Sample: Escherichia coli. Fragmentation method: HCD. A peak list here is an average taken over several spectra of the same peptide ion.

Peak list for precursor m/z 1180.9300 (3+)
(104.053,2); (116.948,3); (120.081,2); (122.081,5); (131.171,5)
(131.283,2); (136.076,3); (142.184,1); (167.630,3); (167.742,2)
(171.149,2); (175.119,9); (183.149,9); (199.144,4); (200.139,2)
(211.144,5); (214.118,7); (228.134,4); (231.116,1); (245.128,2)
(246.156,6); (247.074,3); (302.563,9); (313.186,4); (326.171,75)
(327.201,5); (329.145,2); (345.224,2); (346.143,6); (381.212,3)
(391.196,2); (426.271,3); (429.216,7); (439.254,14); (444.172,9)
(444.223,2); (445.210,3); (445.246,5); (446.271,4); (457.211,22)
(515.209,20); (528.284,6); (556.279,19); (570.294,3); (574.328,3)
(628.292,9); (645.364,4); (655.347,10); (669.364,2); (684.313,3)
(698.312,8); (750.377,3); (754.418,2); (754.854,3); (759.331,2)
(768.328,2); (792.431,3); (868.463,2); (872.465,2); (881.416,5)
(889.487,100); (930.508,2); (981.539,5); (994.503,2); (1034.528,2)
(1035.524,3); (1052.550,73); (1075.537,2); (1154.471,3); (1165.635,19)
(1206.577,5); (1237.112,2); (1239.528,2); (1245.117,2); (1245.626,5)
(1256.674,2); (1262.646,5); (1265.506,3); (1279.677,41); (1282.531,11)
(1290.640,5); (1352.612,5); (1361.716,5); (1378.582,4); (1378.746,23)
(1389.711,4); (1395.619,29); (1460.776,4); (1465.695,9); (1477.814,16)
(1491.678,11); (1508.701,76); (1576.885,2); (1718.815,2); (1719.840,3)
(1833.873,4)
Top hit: [+100.0160]-LDDAIMEEHQILPIDMVVVNLYPFAQTVAR 99%
Modified residues: succinylation on the N-terminus; Theoretical neutral mass: 3539.7680 Da; Matched intensity: 86%; Bond coverage: 24 of 29; Residues the ladder does not order: L1-D3, E7-H9, P13-I14
Fragment assignments:
imm M: 104.053
imm F: 120.081
imm Y: 136.076
VV-CO internal: 171.149
y1: 175.119
LP-CO internal: 183.149
VV internal: 199.144
NL-CO internal: 200.139
LP internal: 211.144
VN internal: 214.118
NL internal: 228.134
MV internal: 231.116
IM internal: 245.128
y2: 246.156
DM internal: 247.074
VVN internal: 313.186
PID internal: 326.171
VNL internal: 327.201
y3: 345.224
DMV internal: 346.143
NLY internal: 391.196
VVNL internal: 426.271
LPID internal: 439.254
b3: 444.172
PFAQ internal: 444.223
AIME internal: 445.210
y8^2: 445.246
y4: 446.271
PIDM internal: 457.211
b4: 515.209
PIDMV internal: 556.279
y5: 574.328
b5: 628.292
y6: 645.364
PIDMVV internal: 655.347
b11^2: 698.312
b12^2: 754.854
b6: 759.331
y7: 792.431
y8-NH3: 872.465
y8: 889.487
y9-H2O: 1034.528
y9-NH3: 1035.524
y9: 1052.550
b9: 1154.471
y10: 1165.635
b21^2: 1245.117
b21^2+i: 1245.626
b10-NH3: 1265.506
y11: 1279.677
b10: 1282.531
y12-NH3: 1361.716
b11-NH3: 1378.582
y12: 1378.746
b11: 1395.619
y13-NH3: 1460.776
y13: 1477.814
b12-NH3: 1491.678
b12: 1508.701
y14: 1576.885
b14: 1718.815
b14+i: 1719.840
b15: 1833.873